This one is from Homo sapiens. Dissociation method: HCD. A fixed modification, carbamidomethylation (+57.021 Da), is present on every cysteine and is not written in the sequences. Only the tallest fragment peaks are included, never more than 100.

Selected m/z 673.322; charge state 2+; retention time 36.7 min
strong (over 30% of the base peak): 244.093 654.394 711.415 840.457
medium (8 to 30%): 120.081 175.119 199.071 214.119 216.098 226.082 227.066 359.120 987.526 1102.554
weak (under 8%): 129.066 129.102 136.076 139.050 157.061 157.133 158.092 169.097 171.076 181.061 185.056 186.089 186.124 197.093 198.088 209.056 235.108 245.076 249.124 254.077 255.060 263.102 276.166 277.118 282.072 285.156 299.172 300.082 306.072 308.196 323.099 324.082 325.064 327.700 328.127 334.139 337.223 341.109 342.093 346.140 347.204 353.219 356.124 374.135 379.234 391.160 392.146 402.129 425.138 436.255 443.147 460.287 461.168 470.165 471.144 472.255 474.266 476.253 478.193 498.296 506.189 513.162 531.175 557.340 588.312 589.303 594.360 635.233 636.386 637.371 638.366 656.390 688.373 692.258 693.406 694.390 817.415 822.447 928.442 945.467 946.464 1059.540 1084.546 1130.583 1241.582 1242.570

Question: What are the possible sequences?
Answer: NEDFEGPPLATR (99%)

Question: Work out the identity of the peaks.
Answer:
- y7, 711.42
- y6, 654.39
- y8, 840.46
- b2, 244.09
- b3, 359.12
- y9, 987.53
- y10, 1102.55
- b2-H2O, 226.08
- a2, 216.10
- imm. F, 120.08
- b2-NH3, 227.07
- y1, 175.12
- b3-NH3, 342.09
- y3, 347.20
- y5, 557.34
- DF-CO internal, 235.11
- y8-H2O, 822.45
- b3-H2O, 341.11
- y2, 276.17
- y7-NH3, 694.39
- FE internal, 277.12
- EDF-H2O internal, 374.14
- b4, 506.19
- y6(2+), 327.70
- y7-H2O, 693.41
- DF internal, 263.10
- y6-NH3, 637.37
- ED internal, 245.08
- EDF internal, 392.15
- y10-H2O, 1084.55
- FE-CO internal, 249.12
- a4, 478.19
- y6-H2O, 636.39
- y4, 460.29
- FEG internal, 334.14
- PPL internal, 308.20
- y1-NH3, 158.09
- PPLA internal, 379.23
- b5, 635.23
- b6, 692.26
Probable co-eluting peptide: VNAIEEVNNNVK, charge 2, m/z 671.85; its peaks: b2 214.12, b3 285.16, y4 474.27, y5 588.31, y8 945.47